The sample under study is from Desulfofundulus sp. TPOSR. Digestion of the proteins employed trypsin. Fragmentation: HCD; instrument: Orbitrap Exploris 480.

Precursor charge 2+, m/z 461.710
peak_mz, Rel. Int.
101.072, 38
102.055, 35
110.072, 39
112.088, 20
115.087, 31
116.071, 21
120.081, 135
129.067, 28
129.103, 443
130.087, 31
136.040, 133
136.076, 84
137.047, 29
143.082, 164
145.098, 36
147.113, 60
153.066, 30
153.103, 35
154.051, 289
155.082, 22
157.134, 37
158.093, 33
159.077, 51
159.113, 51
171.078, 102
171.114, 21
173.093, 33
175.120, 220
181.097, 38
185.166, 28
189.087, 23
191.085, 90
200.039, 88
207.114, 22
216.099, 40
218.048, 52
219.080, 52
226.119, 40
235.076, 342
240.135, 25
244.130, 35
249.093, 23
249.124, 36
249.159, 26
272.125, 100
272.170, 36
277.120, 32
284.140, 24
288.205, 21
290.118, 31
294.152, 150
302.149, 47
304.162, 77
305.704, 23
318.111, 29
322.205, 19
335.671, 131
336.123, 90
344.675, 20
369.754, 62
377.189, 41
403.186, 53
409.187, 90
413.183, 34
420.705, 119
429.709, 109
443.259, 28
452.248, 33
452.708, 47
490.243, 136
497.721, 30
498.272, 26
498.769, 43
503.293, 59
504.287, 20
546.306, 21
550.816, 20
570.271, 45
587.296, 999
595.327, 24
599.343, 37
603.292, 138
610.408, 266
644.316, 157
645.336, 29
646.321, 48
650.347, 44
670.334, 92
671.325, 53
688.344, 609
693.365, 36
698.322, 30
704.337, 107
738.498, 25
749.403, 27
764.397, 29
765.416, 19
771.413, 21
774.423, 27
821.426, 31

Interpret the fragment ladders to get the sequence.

At charge 2+, a precursor m/z of 461.710 gives a neutral mass of 921.405 Da.

The y ions, taken from the C-terminus, build up from water plus a proton (19.018):
y1 175.120: +156.102 = R
y2 304.162: +129.042 = E
y3 490.243: +186.081 = W
y4 587.296: +97.053 = P
y5 688.344: +101.048 = T
Delta mass, final y ion to intact peptide (MH+): 234.07 = possibly C + M, or M(+15.99) + S

b series | from N-terminus | start H+ (1.007):
b2 235.076: +234.069 = possibly C + M, or M(+15.99) + S
b3 336.123: +101.047 = T

Putting the steps together: {234.069}TPWER. This is not a full sequence.

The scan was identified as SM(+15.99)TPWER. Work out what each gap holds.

234.069: SM(+15.99), 234.067 by calculation
Total: 921.401 Da calculated, 921.405 Da from the precursor.

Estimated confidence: 99%
Fragment annotation: 587.30 = y4, 688.34 = y5, 235.08 = b2, 175.12 = y1, 294.15 = y4++, 490.24 = y3, 335.67 = y5-H2O++, 429.71 = precursor-CH4SO++, 171.08 = b2-CH4SO, 272.13 = b3-CH4SO, 670.33 = y5-H2O, 409.19 = y6-H2O++, 336.12 = b3, 304.16 = y2, 452.71 = precursor-H2O++, 570.27 = y4-NH3, 102.06 = imm(E), 413.18 = internal-PWE, 158.09 = y1-NH3, 318.11 = b3-H2O, 284.14 = internal-PW, 249.09 = internal-M(+15.99)T, 112.09 = imm(R-NH3), 344.68 = y5++